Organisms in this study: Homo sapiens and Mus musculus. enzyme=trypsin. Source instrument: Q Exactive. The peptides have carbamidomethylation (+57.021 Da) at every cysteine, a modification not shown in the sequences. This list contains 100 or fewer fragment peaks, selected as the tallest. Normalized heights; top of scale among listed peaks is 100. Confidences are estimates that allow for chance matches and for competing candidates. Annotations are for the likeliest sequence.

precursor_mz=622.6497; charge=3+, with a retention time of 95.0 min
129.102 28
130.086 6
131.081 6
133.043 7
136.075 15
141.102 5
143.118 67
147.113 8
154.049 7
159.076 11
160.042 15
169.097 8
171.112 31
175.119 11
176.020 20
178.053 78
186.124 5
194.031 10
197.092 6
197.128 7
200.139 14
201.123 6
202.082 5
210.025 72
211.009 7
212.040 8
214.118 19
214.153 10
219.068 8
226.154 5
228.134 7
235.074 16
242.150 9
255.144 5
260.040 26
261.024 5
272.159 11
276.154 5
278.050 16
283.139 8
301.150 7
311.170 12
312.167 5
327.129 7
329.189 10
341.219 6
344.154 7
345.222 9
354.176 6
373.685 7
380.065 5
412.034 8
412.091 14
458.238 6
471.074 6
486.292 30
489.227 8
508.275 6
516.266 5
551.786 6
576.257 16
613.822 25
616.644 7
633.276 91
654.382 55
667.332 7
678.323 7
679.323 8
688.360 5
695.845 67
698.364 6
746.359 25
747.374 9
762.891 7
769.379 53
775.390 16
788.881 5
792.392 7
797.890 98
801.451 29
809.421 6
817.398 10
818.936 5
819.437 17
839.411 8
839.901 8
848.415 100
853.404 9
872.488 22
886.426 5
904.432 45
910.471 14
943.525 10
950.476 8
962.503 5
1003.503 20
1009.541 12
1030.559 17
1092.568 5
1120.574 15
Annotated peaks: y1 +R at 175.119, y3 +GP at 329.189, y4 +C at 489.227, y5 +S at 576.257, y6 +G at 633.276, y7 +L at 746.359, y7 2+ at 373.685, y8 +A at 817.398, y9 +S at 904.432, y10 +V at 1003.503, y13 2+ +SRS at 667.332, y14 2+ +G at 695.845, y17 2+ +TGF at 848.415, b2 +GL at 171.112, b3 +T at 272.159, b10 at 962.503, b12 +SA at 1120.574, b16 2+ at 769.379, b17 2+ +G at 797.890, y2-NH3 at 255.144, y3-NH3 at 312.167, y9-H2O at 886.426, y17-H2O 2+ at 839.411, y17-NH3 2+ at 839.901, b4-H2O at 311.170, b5-H2O at 458.238, b11-H2O 2+ at 516.266, b12-H2O 2+ at 551.786, b17-H2O 2+ at 788.881, a2 at 143.118, parent-H2O 3+ at 616.644, TG-CO internal at 131.081, TG internal at 159.076, ALG internal at 242.150, immonium C(cam) at 133.043
Best candidate: GLTGFGSRSVSALGSCGPR - very high
Modifications: only the fixed ones
Precursor error: +3.2 ppm
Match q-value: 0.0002
Observed mass: 1864.927 Da
Residues the ladder does not order: G1-L2, G4-F5, S7-S9